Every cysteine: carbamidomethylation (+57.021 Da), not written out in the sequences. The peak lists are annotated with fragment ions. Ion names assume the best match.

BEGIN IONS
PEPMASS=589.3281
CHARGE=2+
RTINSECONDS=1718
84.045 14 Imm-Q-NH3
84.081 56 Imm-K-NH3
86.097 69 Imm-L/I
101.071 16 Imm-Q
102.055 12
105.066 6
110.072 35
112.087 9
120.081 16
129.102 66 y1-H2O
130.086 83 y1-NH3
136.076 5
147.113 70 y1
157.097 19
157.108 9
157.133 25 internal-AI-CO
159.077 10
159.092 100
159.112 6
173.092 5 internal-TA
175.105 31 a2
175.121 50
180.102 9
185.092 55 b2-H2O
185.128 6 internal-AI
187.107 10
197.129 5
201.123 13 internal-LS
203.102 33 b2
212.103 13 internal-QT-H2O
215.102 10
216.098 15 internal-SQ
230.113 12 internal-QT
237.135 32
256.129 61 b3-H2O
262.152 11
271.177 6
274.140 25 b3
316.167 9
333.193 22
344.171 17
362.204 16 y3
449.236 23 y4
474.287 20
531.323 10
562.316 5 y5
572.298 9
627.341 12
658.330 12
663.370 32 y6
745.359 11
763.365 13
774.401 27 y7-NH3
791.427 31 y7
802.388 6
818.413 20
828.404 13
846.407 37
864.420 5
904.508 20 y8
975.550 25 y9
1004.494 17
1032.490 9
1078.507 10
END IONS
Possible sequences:
1. TTAIQTLSSQK	0.90
Precursor mass error: +5.6 ppm
Cleavages seen: 8 of 10
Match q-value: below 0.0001

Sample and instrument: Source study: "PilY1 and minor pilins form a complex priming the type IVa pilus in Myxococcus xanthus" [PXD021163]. The sample under study is from Myxococcus xanthus DK 1622. Sample details: strain: DK1622 derivative. Cleaved with trypsin. Data acquired on Q Exactive.